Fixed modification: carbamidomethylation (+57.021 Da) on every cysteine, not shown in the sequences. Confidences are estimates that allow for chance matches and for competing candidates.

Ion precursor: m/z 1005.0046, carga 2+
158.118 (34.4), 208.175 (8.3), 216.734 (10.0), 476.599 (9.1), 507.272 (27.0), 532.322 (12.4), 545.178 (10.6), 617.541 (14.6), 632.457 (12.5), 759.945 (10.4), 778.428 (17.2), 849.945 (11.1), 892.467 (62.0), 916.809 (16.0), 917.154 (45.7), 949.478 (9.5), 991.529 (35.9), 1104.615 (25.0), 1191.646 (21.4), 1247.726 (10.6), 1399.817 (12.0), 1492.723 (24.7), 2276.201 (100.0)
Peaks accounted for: 507.272 y5, 778.428 y8 +ASI, 892.467 y9 +N, 991.529 y10 +V, 1104.615 y11 +L, 1191.646 y12 +S, 1492.723 y15 +DDA
Top candidate: ALSSSADDASLVNASISSSVK - 90%
Mods: none
Precursor error: -0.7 ppm
Matched intensity: 39%
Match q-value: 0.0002
Precursor neutral mass: 2007.995 Da
Order taken from the database: A1-A6, D7-A9, A14-I16, S17-K21

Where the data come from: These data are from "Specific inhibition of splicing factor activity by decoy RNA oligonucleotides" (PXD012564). Material from Homo sapiens was analysed. Conditions of this sample: strain: HEK293; material: nuclear extract; extract: biotinylated RNA oligonucleotide pull-down. The digest was prepared with trypsin. Spectrometer: Q Exactive. Note that fragments of known charge are reported as if singly charged.